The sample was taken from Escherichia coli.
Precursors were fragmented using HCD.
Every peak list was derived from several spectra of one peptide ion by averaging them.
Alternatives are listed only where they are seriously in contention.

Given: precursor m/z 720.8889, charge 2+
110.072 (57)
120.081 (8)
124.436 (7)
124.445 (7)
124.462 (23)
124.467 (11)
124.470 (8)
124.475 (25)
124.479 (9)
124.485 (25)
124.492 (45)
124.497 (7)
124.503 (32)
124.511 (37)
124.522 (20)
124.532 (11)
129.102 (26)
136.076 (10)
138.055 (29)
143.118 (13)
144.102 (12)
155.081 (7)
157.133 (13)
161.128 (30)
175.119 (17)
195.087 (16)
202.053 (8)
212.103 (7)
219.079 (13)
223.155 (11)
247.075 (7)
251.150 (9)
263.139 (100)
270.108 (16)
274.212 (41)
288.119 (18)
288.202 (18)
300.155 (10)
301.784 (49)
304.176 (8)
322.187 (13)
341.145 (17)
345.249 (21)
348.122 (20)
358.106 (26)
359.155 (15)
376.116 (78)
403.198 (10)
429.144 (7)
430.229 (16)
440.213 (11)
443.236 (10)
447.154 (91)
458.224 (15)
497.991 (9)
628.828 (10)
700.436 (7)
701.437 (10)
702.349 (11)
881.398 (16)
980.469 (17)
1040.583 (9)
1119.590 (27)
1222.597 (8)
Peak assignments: 110.072 immonium H, 1119.590 y11+, 288.202 y2+, 175.119 y1+, 322.187 b3+, 157.133 a2+, 628.828 y12++, 304.176 b3-H2O+, 120.081 immonium F
First choice: AIHGTNANFGIGLR 0.90
Modifications: none
Intensity explained: 13%
Backbone bonds with an ion: 4 of 13
Order not shown by the fragments: A1-I2, G4-G12